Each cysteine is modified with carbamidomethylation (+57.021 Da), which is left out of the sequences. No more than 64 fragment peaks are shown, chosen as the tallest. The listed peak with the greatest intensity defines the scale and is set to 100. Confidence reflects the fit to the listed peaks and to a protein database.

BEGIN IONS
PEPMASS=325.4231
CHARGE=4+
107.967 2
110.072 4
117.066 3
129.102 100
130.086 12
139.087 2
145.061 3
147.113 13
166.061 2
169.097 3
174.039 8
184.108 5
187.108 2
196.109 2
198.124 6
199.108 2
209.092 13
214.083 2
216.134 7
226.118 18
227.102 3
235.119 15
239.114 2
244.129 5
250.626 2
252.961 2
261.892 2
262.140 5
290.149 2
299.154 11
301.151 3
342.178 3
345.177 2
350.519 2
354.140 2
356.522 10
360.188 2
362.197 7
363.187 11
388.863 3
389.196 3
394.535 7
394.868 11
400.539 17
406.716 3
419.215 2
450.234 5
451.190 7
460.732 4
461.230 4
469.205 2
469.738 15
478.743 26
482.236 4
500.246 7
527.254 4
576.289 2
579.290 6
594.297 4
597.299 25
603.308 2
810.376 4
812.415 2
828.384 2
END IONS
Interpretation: VDKGSSKPHTDK - very strong
Modified residues: none | Elemental formula: C54H91N17O20 | Calculated mass: 1297.6626 Da | Explained intensity: 63% | Cleavages seen: 10 of 11 | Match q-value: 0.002 | Organism: Burkholderia thailandensis | Order not shown by the fragments: S6-K7
Interpreted peaks:
- y1, 147.113
- y2, 262.140
- y3, 363.187
- y4, 500.246
- y4++, 250.626
- y5, 597.299
- y5++, 299.154
- y7++, 406.716
- y8++, 450.234
- y9++, 478.743
- y10+++, 362.197
- y11+++, 400.539
- b5++, 244.129
- y1-H2O, 129.102
- y1-NH3, 130.086
- y3-H2O, 345.177
- y4-H2O, 482.236
- y5-H2O, 579.290
- y5-H2O++, 290.149
- y9-H2O++, 469.738
- a2, 187.108
- int. DKG, 301.151
- int. HTD, 354.140
- int. KGSS, 360.188
- int. PHTD, 451.190
- immonium H, 110.072

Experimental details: Organisms in this study: Homo sapiens and Burkholderia thailandensis. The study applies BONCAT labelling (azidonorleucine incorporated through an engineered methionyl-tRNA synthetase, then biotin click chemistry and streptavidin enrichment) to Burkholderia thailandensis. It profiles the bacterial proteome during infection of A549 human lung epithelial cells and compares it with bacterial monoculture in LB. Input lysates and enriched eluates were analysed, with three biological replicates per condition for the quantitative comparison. Click reaction with biotin-alkyne and streptavidin enrichment; short SDS-PAGE lane cut into 10 bands, in-gel trypsin digestion; nanoLC C18 coupled to Q Exactive, data-dependent top-15, label-free spectral counting. Sample conditions: extract: total lysate (input); fraction: gel band 9. The proteins were cleaved with trypsin. Source instrument: Q Exactive.